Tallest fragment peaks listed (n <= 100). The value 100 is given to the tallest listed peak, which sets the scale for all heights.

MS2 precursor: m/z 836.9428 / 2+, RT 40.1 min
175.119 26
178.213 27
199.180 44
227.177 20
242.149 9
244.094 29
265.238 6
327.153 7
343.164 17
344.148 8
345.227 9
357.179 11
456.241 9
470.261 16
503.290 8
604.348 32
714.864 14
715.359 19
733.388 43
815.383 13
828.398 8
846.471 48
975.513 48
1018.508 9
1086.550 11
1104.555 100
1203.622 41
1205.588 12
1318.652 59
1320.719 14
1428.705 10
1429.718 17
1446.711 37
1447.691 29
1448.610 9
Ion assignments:
ion	m/z
y1	175.119
a2	199.180
b2	227.177
int. IQ	242.149
int. QD	244.094
int. QDV	343.164
int. DVE	344.148
y3	345.227
int. IQD	357.179
b4	470.261
y5	503.290
y6	604.348
y7	733.388
y8	846.471
y9	975.513
y10-H2O	1086.550
y10	1104.555
y11	1203.622
y12	1318.652
y13-H2O	1428.705
y13	1446.711
Rank 1: IIQDVEELETSAAVR [near certain, 99%]
PTMs: none | Formula: C71H121N19O27 | Mass error: +1.9 ppm | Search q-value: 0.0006 | Protein: Uncharacterized protein (I4F81_002466, A0ACC3BQH7) | Protein positions: 120-134 | Neutral mass: 1671.871 Da | Order taken from the database: S11-A12, A13-V14

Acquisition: organism=Pyropia haitanensis. Conditions of this sample: material: thalli; treatment: hydrated (control). The protease used was trypsin. Data were collected with HCD fragmentation on Orbitrap Fusion Lumos.